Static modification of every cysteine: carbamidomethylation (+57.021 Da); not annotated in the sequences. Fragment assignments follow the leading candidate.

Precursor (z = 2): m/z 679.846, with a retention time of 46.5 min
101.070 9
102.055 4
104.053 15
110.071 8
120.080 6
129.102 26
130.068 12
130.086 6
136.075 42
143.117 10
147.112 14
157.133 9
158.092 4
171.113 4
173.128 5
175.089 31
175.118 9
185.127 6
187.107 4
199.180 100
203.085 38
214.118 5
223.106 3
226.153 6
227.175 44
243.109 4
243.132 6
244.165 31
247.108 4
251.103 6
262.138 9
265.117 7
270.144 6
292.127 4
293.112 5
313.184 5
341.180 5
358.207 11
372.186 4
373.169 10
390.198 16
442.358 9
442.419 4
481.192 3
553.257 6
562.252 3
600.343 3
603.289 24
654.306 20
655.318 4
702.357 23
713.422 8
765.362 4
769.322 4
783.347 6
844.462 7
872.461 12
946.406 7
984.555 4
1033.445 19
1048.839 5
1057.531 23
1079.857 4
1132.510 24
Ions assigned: 147.11 y1+ +K; 262.14 y2+ +D; 390.20 y3+ +Q; 553.26 y4+ +Y; 654.31 y5+ +T; 783.35 y6+ +E; 946.41 y7+ +Y; 1033.45 y8+ +S; 1132.51 y9+ +V; 227.18 b2+ +LI; 129.10 y1-H2O+; 130.09 y1-NH3+; 372.19 y3-H2O+; 373.17 y3-NH3+; 199.18 a2+; 187.11 internal VS; 223.11 internal SY-CO; 247.11 internal TY-H2O; 251.10 internal SY; 265.12 internal TY; 292.13 internal YQ; 293.11 internal YE; 481.19 internal SYET; 101.07 immonium Q; 102.06 immonium E; 136.08 immonium Y
Possible sequences:
1. LIVSYETYQDK (confidence 0.99)
Modified residues: none; Molecular formula: C62H95N13O21; Bond coverage: 9 of 10; Source protein: Uncharacterized protein (HMPREF9195_01285, A0AA87NTA3); Observed mass: 1357.677 Da

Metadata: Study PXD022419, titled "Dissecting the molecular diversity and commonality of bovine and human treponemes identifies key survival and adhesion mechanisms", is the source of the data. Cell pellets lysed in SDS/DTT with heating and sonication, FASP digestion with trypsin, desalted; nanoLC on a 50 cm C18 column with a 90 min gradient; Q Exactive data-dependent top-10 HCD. Sample conditions: material: cell pellet. Digested with trypsin. Tandem mass spectra were obtained on Q Exactive.